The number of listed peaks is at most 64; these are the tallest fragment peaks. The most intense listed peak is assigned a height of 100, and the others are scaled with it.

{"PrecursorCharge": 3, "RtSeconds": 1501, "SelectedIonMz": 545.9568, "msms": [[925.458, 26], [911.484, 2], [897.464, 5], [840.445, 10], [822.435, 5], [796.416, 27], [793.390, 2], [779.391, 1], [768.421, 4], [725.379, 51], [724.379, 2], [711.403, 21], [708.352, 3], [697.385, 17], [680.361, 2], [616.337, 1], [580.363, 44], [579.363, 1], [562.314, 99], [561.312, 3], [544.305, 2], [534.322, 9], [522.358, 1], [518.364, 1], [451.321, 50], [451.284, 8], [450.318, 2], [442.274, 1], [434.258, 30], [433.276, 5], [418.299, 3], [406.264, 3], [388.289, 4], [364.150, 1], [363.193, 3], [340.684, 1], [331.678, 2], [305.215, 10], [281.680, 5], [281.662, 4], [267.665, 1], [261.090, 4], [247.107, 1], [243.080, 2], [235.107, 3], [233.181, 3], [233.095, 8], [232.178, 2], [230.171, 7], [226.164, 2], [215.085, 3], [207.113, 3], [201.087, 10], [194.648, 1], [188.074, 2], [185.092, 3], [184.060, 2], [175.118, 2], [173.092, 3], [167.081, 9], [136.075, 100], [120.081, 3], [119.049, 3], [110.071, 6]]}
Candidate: [TMTpro]-EQYAEMEK[TMTpro]
Match confidence: near certain
Modified residues: a TMTpro tag on the N-terminus and a TMTpro tag on K8 | Formula: C59[13C]14H116N12[15N]4O23S | Mass error: +0.9 ppm | Explained intensity: 86% | Backbone bonds with an ion: 7 of 7 | Organism: Homo sapiens | Precursor neutral mass: 1634.849 Da | Order taken from the database: none
Identified fragments: 136.075 (imm(Y)); 562.314 (b2); 725.379 (b3); 451.321 (y1); 580.363 (y2); 434.258 (b1); 796.416 (b4); 925.458 (b5); 711.403 (y3); 697.385 (a3); 201.087 (internal AE); 305.215 (intact tag); 840.445 (y4); 534.322 (a2); 233.095 (internal EM-CO); 822.435 (y4-H2O); 281.680 (y2-H2O++); 897.464 (a5); 768.421 (a4); 261.090 (internal EM); 406.264 (a1); 207.113 (internal YA-CO); 173.092 (internal AE-CO); 708.352 (b3-NH3); 235.107 (internal YA); 243.080 (internal EM-H2O); 226.164 (y1++); 544.305 (b2-H2O); 911.484 (y5); 364.150 (internal YAE); 779.391 (b4-NH3)

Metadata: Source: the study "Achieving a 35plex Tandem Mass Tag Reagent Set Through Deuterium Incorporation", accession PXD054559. Sample source (organism): Homo sapiens. Experimental condition: material: cells. Proteolytic enzyme: trypsin. Fragmentation method: HCD.